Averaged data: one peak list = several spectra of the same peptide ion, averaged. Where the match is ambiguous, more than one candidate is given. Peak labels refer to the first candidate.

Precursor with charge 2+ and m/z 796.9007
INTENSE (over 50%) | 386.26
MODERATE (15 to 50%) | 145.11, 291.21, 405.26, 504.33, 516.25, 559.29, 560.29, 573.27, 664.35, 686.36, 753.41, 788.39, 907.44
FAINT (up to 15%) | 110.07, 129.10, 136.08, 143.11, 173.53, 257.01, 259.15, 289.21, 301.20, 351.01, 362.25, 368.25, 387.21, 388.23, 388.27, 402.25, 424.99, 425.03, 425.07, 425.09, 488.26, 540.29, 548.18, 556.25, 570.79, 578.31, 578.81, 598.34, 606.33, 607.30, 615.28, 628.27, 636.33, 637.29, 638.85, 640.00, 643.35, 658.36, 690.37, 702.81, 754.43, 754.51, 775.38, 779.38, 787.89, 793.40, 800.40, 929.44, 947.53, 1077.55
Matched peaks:
mz,ion
291.21,y1
405.26,y2
504.33,y3
664.35,y4
793.40,y5
907.44,y6
1077.55,y8
259.15,b1
387.21,b2
516.25,b3
573.27,b4
686.36,b5
800.40,b6
929.44,b7
388.23,y2-17
556.25,b4-17
488.26,a3
658.36,a5
787.89,p-18(2+)
788.39,p-17(2+)
145.11,tag ion
Possible sequences: {"[+144.1021]-NQEGINEC[+57.0215]VNK[+144.1021]": "very high"}
Mods: an iTRAQ 4-plex tag on the N-terminus, carbamidomethylation on C8 and an iTRAQ 4-plex tag on K11 | Molecular formula: C59[13C]6H109N19[15N]2O23S | Calculated monoisotopic mass: 1591.7868 Da | Explained intensity: 46% | Bonds covered: 10 of 10

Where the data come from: Species sampled: Plasmodium falciparum. Fragmentation technique: HCD.